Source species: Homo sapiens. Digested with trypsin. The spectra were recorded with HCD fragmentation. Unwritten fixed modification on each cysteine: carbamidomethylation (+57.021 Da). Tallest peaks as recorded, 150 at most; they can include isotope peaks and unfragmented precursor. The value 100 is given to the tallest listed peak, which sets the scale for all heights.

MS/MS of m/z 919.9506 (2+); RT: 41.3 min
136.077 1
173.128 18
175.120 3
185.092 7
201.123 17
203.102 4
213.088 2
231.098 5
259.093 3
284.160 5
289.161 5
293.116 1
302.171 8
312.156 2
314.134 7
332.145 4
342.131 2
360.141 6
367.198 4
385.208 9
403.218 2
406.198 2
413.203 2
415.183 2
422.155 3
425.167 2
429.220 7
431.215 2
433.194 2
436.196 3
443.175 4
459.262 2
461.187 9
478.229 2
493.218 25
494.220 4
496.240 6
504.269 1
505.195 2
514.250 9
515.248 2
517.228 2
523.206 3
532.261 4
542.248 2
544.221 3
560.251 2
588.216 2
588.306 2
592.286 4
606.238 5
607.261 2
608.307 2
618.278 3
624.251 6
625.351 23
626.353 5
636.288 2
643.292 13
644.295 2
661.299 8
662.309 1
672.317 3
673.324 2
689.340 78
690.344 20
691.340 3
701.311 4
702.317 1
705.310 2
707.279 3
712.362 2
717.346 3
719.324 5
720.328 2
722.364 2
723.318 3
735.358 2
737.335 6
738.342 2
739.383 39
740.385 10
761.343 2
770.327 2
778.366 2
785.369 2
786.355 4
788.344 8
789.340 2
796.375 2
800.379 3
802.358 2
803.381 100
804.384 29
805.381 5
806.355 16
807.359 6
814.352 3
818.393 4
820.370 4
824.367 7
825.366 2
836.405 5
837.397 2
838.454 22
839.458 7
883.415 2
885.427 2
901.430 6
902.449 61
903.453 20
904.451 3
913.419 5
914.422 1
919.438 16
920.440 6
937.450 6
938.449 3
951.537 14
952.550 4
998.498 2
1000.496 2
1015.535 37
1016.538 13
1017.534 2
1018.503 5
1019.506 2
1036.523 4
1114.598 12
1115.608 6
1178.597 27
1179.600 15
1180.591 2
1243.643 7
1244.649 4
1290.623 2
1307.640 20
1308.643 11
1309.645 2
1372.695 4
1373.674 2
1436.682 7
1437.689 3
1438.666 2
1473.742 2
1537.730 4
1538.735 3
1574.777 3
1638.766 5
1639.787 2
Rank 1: TVTTEEYLVNPVGM(+15.99)NR 99%
Theoretical neutral mass: 1837.8880 Da | Error: -0.7 ppm | Matched intensity: 79% | Cleavages seen: 14 of 15 | Organism: Homo sapiens | Order not fixed by the main ion series: T1-V2
Assignments: 136.077 -> immonium Y | 173.128 -> a2 | 175.120 -> y1 | 185.092 -> internal-TT-H2O | 201.123 -> b2 | 203.102 -> internal-TT | 213.088 -> internal-TE-H2O | 231.098 -> internal-TE | 259.093 -> internal-EE | 284.160 -> b3-H2O | 289.161 -> y2 | 302.171 -> b3 | 314.134 -> internal-TTE-H2O | 332.145 -> internal-TTE | 342.131 -> internal-TEE-H2O | 360.141 -> internal-TEE | 385.208 -> b4-H2O | 403.218 -> b4 | 406.198 -> internal-EYL | 422.155 -> internal-EEY | 429.220 -> y4-CH4SO | 431.215 -> internal-VTTE | 436.196 -> y3 | 461.187 -> internal-TTEE | 493.218 -> y4 | 494.220 -> y4 13C | 504.269 -> a5 | 514.250 -> b5-H2O | 523.206 -> internal-TEEY | 532.261 -> b5 | 592.286 -> y5 | 643.292 -> b6-H2O | 644.295 -> b6-H2O 13C | 661.299 -> b6 | 672.317 -> y6-NH3 | 673.324 -> y6-NH3 13C | 689.340 -> y6 | 690.344 -> y6 13C | 739.383 -> y7-CH4SO | 740.385 -> y7-CH4SO 13C | 786.355 -> y7-NH3 | 796.375 -> a7 | 803.381 -> y7 | 804.384 -> y7 13C | 805.381 -> y7 13C2 | 806.355 -> b7-H2O | 807.359 -> b7-H2O 13C | 824.367 -> b7 | 825.366 -> b7 13C | 838.454 -> y8-CH4SO | 839.458 -> y8-CH4SO 13C | 885.427 -> y8-NH3 | 902.449 -> y8 | 903.453 -> y8 13C | 904.451 -> y8 13C2 | 937.450 -> b8 | 938.449 -> b8 13C | 951.537 -> y9-CH4SO | 998.498 -> y9-NH3 | 1015.535 -> y9 | 1016.538 -> y9 13C | 1017.534 -> y9 13C2 | 1018.503 -> b9-H2O | 1019.506 -> b9-H2O 13C | 1036.523 -> b9 | 1114.598 -> y10-CH4SO | 1115.608 -> y10-CH4SO 13C | 1178.597 -> y10 | 1179.600 -> y10 13C | 1243.643 -> y11-CH4SO | 1244.649 -> y11-CH4SO 13C | 1290.623 -> y11-NH3 | 1307.640 -> y11 | 1308.643 -> y11 13C | 1309.645 -> y11 13C2 | 1436.682 -> y12 | 1437.689 -> y12 13C | 1537.730 -> y13 | 1538.735 -> y13 13C | 1574.777 -> y14-CH4SO | 1638.766 -> y14